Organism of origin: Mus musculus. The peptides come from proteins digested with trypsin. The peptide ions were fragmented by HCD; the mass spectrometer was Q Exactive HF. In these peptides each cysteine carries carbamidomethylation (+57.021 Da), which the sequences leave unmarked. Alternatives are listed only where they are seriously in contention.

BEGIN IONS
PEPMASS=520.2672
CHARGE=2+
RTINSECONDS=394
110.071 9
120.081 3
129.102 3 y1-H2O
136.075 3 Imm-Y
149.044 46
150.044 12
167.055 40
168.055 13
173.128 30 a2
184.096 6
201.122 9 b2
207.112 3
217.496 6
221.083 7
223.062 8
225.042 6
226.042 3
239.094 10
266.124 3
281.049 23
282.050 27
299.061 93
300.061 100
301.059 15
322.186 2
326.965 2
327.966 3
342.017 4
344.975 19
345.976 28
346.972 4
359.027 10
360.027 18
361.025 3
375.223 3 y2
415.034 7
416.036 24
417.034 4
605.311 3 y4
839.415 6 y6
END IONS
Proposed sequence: TVAYTEK(+100.02)K
Estimated probability: 0.85
Competing matches: none of these, 0.15
Molecular formula: C46H74N10O17
Theoretical neutral mass: 1038.5233 Da
Precursor mass error: -3.4 ppm
Cleavages seen: 3 of 7
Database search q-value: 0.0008
From protein: Protein disulfide-isomerase A3 (Pdia3, P27773)
Position in protein: 219-226
Protein's organism: Mus musculus
Precursor neutral mass: 1038.520 Da
Order taken from the database: T1-V2, A3-Y4, T5-E6, K7-K8